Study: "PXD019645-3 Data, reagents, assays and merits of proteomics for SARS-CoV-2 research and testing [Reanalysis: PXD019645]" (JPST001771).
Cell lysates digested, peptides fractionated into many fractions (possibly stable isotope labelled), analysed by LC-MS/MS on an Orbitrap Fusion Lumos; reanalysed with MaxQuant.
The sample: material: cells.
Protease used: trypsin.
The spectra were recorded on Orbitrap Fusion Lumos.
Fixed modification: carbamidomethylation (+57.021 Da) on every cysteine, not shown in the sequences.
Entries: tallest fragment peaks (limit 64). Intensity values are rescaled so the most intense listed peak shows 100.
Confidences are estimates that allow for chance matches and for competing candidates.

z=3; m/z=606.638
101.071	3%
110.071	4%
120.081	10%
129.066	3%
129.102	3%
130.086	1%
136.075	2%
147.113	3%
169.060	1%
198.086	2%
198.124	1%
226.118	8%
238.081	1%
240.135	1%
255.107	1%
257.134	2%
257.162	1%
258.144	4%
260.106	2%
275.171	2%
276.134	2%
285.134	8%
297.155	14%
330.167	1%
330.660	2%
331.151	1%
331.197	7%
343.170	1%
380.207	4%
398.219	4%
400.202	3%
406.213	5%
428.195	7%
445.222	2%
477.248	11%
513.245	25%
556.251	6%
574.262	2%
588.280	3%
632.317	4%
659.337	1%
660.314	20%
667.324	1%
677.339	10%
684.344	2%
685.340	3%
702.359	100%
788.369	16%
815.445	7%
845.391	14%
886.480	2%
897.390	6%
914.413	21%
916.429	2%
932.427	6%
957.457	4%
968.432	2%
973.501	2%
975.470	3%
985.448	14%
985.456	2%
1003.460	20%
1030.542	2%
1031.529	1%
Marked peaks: y(1) = 147.113 | y(2) = 275.171 | y(3) = 406.213 | y(4) = 477.248 | y(6) = 702.359 | y(7) = 815.445 | y(8) = 886.480 | y(10) = 1030.542 | b(2) = 285.134 | b(3) = 398.219 | b(4) = 513.245 | b(5) = 660.314 | b(5)(2+) = 330.660 | b(6) = 788.369 | b(7) = 845.391 | b(8) = 932.427 | b(9) = 1003.460 | y(1)-H2O = 129.102 | y(1)-NH3 = 130.086 | y(2)-H2O = 257.162 | y(2)-NH3 = 258.144 | y(5)-NH3 = 588.280 | y(6)-NH3 = 685.340 | y(6)-NH3(2+) = 343.170 | b(3)-H2O = 380.207 | b(8)-H2O = 914.413 | b(9)-H2O = 985.456 | a(5) = 632.317 | a(9) = 975.470 | internal PQ-CO = 198.124 | internal PQ = 226.118 | internal MQ = 260.106 | internal FQ = 276.134 | internal PQA = 297.155 | internal PQAM = 428.195 | internal PQAMQ = 556.251 | imm Q = 101.071 | imm H = 110.071 | imm F = 120.081
First choice: HFLDFQGSAIPQAMQK
Probability correct: 99%
Not ruled out: none close
Modifications: none
Calculated monoisotopic mass: 1816.8930 Da
Share of listed intensity explained: 83%
Cleavages seen: 13 of 15
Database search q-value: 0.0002
Neutral mass: 1816.892 Da
Order taken from the database: H1-F2, P11-Q12